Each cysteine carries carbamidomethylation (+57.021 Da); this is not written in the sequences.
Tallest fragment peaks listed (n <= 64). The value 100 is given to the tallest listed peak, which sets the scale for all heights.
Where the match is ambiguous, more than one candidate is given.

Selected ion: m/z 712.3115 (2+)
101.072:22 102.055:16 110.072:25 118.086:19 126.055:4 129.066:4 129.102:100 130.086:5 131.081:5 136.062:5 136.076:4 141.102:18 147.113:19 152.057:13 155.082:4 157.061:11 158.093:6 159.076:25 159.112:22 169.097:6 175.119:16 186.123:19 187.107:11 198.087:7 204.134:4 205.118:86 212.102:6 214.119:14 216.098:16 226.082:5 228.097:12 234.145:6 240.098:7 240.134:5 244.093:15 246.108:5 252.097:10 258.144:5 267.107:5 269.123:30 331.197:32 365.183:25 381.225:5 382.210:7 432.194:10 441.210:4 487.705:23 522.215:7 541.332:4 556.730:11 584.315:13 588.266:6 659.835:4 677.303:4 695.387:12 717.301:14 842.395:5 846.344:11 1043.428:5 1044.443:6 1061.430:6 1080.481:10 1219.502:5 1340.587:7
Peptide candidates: {"NEKSEEEQSSASV": "almost certain"}
Modified residues: none | Formula: C55H90N16O28 | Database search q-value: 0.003 | Protein: Heterogeneous nuclear ribonucleoproteins C1/C2 (Hnrnpc, Q9Z204) | Residues: 238-250 | Taxon: Mus musculus | Observed mass: 1422.608 Da | Termini: one end was not made by the enzyme
Fragment ions: y2 (205.12), b8(2+) (487.71), Q immonium (101.07), y1 (118.09), E immonium (102.06), a2 (216.10), b2 (244.09), b6 (717.30), int. SSA-18 (228.10), y2-18 (187.11), b7 (846.34), b9-18(2+) (522.22), b9 (1061.43), b5 (588.27), y3-18 (258.14), b2-18 (226.08), int. SSA (246.11), b9-18 (1043.43), b11 (1219.50), b4-18 (441.21)

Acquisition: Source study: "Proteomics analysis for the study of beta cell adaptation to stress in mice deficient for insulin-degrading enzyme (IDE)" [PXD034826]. Species: Mus musculus. Conditions of this sample: strain: NOD; material: pancreatic islets. Proteolysis: trypsin. Instrument: timsTOF. Note that fragments of known charge are reported as if singly charged.